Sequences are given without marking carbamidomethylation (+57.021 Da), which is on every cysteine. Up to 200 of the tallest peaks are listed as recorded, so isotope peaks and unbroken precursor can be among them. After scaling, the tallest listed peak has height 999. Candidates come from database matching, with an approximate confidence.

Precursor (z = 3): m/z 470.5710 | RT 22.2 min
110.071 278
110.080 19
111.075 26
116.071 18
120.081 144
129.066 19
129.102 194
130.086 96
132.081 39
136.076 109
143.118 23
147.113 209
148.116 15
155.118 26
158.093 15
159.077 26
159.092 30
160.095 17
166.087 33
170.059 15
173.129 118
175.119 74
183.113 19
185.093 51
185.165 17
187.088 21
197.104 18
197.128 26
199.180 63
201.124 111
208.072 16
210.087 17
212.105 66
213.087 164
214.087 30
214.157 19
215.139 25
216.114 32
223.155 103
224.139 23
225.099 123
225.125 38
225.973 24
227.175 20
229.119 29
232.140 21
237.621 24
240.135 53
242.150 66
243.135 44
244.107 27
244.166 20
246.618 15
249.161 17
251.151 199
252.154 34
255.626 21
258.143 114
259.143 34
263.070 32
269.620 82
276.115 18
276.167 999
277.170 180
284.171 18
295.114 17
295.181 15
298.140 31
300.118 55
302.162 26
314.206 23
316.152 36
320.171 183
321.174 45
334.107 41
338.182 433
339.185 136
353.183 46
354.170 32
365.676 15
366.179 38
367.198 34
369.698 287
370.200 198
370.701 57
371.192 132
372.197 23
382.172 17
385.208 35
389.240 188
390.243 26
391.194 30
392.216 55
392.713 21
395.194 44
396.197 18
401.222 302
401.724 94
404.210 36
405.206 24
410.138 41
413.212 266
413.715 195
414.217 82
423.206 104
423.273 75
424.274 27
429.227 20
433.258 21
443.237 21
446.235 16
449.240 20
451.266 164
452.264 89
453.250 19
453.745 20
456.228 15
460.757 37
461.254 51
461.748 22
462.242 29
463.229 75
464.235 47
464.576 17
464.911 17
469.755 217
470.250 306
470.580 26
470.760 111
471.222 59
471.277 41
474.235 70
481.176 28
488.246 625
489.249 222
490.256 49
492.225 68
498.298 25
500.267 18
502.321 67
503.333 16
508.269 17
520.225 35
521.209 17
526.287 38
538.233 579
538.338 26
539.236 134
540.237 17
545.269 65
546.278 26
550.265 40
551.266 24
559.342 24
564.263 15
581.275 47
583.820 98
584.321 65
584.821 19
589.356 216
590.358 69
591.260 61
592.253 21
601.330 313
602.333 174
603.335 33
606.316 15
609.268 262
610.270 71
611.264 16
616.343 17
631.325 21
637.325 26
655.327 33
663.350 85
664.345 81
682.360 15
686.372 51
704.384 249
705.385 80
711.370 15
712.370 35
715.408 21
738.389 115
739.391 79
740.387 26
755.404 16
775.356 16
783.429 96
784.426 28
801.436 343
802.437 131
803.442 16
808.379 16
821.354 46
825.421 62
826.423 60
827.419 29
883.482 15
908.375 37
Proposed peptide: KFM(+15.99)DAPDSLIEK
Confidence: almost certain, 99%
Monoisotopic mass: 1408.6908 Da
Mass error: +0.3 ppm
Share of listed intensity explained: 44%
Cleavages seen: 9 of 11
Peaks accounted for:
276.167  b2+
538.233  b4+
801.436  y7+
401.222  y7++
609.268  b5+
704.384  y6+
589.356  y5+
147.113  y1+
129.102  y1-H2O+
389.240  y3+
277.170  b2+ isotope
213.087  internal PD
120.081  imm F
539.236  b4+ isotope
802.437  y7+ isotope
173.129  internal SL-CO
258.143  y2-H2O+
201.124  internal SL
423.206  b3+
783.429  y7-H2O+
130.086  y1-NH3+
401.724  y7++ isotope
269.620  b4++
705.385  y6+ isotope
610.270  b5+ isotope
474.235  b4-CH4SO+
590.358  y5+ isotope
502.321  y4+
212.105  b3++
545.269  b5-CH4SO+
199.180  internal LI-CO
591.260  b5-H2O+
300.118  internal PDS
392.216  y7-H2O++
185.093  internal PD-CO
686.372  y6-H2O+
581.275  a5+
821.354  b7+
243.135  internal IE
410.138  internal FM(+15.99)D
334.107  internal M(+15.99)DA
225.125  internal IE-H2O
526.287  internal PDSLI
908.375  b8+
316.152  internal DSL
520.225  b4-H2O+
259.143  b2-NH3+
655.327  internal PDSLIE
263.070  internal M(+15.99)D
298.140  internal DSL-H2O
481.176  internal FM(+15.99)DA
784.426  y7-H2O+ isotope
390.243  y3+ isotope
215.139  internal IE-CO
314.206  internal SLI
449.240  precursor-CH4SO+++
227.175  internal LI
183.113  internal SL-H2O
295.114  internal FM(+15.99)
540.237  b4+ 2nd isotope
521.209  b4-NH3+
803.442  y7+ 2nd isotope
148.116  y1+ isotope
295.181  y5++

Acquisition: The sample derives from Scophthalmus maximus. Sample conditions: material: liver lipid droplets; time: 48 hours post-injection; treatment: PBS injection (control). Protein digestion was performed with trypsin. Instrument used: Q Exactive HF. Fragmentation used: HCD.